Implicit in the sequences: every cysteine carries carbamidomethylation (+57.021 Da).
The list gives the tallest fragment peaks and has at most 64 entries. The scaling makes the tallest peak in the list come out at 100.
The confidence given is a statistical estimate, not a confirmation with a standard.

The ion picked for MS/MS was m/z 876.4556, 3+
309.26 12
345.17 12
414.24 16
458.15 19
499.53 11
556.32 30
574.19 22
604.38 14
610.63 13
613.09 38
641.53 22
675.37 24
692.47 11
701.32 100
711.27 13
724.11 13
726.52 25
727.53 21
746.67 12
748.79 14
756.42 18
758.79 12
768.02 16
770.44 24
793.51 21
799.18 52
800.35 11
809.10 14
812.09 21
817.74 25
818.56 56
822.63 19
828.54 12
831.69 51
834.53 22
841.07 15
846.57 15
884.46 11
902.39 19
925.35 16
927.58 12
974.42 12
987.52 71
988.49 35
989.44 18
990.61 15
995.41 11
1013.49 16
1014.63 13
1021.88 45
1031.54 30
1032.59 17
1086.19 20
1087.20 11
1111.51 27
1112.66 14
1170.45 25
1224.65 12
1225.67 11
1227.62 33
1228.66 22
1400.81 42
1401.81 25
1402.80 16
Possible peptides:
1. (ac)-SSQLKSTWAPVPSTKPSQPCKIGT | 0.90
Mods: acetylation on the N-terminus; Formula: C115H187N31O37S; Theoretical neutral mass: 2626.3425 Da; Error: +0.9 ppm; Bonds covered: 9 of 23; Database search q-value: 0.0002; Source protein: Uncharacterized WD repeat-containing protein C9G1.05 (SPAC9G1.05, O14301); Observed mass: 2626.345 Da
Marked peaks:
  675.37 y6
  987.52 y9
  1400.81 y13
  701.32 y13^2
  799.18 y15^2
  834.53 y16^2
  927.58 y17^2
  1021.88 y19^2
  345.17 b3
  458.15 b4
  1031.54 b9
  1227.62 b11
  756.42 b7-H2O
  1013.49 b9-H2O
  1111.51 b10-NH3
  988.49 y9 13C
  1014.63 b9-H2O 13C
  1032.59 b9 13C
  1112.66 b10-NH3 13C
  1228.66 b11 13C
  1401.81 y13 13C

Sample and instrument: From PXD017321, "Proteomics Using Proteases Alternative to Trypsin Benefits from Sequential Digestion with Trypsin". The sample material stems from Schizosaccharomyces pombe OY26. Conditions of this sample: strain: oy26; material: whole cell lysate; extract: in-gel digest with AspN. Digestion of the proteins employed Asp-N. Which instrument and fragmentation? LTQ Orbitrap Elite and CID. The fragment scans are low resolution (about ±0.5 m/z).